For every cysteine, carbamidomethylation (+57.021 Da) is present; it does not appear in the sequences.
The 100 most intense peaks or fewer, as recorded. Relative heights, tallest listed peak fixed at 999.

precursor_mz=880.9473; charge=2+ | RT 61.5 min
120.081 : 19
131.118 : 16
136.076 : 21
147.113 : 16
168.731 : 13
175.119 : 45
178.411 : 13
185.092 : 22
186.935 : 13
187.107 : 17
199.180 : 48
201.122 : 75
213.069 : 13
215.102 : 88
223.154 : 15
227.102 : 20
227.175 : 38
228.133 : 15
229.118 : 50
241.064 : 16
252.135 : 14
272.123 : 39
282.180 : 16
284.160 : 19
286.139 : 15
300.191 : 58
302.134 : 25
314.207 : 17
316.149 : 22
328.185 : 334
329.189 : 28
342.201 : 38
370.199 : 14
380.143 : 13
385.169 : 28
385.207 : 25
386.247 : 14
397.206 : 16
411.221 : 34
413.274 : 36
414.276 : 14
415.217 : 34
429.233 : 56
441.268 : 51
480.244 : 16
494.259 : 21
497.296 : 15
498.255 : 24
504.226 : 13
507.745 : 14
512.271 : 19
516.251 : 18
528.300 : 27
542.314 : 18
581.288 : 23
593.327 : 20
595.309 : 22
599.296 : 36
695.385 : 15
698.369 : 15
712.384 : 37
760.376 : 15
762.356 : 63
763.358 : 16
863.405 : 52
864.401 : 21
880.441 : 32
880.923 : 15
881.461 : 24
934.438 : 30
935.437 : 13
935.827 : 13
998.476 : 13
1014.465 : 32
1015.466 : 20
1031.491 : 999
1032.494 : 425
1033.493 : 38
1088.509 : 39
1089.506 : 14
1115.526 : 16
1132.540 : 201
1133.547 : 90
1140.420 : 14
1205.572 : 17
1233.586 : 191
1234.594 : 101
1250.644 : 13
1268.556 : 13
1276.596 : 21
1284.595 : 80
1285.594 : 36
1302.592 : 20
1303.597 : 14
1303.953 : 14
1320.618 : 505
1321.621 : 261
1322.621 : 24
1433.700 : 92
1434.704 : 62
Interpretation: VDIISTTPATGGFYYR (0.99)
PTMs: none
Chemical formula: C81H121N19O25
Error: +1.1 ppm
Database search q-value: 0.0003
Protein: RING-type E3 ubiquitin transferase (LOC116300724, A0A6P8IFH1)
Order taken from the database: V1-D2, G11-Y15
Matched peaks: 1031.491 y9, 1320.618 y12, 1032.494 y9 iso1, 328.185 b3, 1321.621 y12 iso1, 1132.540 y10, 1233.586 y11, 1234.594 y11 iso1, 1433.700 y13, 1133.547 y10 iso1, 215.102 b2, 201.122 internal IS, 762.356 y6, 1434.704 y13 iso1, 300.191 a3, 429.233 internal DIIS, 863.405 y7, 441.268 b4, 229.118 internal DI, 199.180 internal II-CO, 175.119 y1, 227.175 internal II, 1033.493 y9 iso2, 342.201 internal DII, 712.384 b7-H2O, 413.274 a4, 1014.465 y9-NH3, 934.438 y8, 329.189 b3 iso1, 528.300 b5, 1322.621 y12 iso2, 136.076 Imm-Y, 864.401 y7 iso1, 1015.466 y9-NH3 iso1, 120.081 Imm-F, 516.251 y9++, 314.207 internal IIS, 187.107 a2, 763.358 y6 iso1, 414.276 a4 iso1, 935.437 y8 iso1

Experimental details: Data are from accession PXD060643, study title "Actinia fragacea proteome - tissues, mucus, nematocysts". Species sampled: Actinia fragacea. The peptides come from proteins digested with trypsin. Acquisition instrument: Q Exactive HF.